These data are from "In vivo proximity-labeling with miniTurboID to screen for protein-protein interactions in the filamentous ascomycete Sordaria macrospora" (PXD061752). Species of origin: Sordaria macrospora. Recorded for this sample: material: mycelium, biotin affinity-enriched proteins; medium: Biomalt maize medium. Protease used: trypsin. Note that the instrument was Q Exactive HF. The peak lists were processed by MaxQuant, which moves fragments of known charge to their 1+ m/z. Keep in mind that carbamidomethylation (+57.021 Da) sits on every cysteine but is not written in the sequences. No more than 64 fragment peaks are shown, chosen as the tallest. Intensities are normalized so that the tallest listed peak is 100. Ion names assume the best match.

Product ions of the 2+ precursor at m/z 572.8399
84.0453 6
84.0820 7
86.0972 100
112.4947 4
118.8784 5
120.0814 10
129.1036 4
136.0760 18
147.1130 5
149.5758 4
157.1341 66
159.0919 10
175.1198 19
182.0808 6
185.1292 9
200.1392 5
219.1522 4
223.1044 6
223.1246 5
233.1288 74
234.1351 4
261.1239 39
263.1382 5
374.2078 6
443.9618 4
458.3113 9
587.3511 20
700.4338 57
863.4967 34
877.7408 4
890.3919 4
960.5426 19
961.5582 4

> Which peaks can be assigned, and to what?
ion	m/z
y1 +R	175.1198
y4 +AIV	458.3113
y5 +E	587.3511
y6 +L	700.4338
y7 +Y	863.4967
y8 +P	960.5426
b2 +AI	185.1292
a2	157.1341
int. PY-CO	233.1288
int. PY	261.1239
int. IPY	374.2078
imm E-H2O	84.0453
imm L/I	86.0972
imm Y	136.0760

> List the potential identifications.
{"AIPYLEAIVR": "99%"}

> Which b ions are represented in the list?
b2.

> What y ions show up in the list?
y1, y4, y5, y6, y7 and y8.

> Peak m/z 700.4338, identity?
The signal at m/z 700.4338 corresponds to y6, namely the last 6 residues (LEAIVR), charge 1+.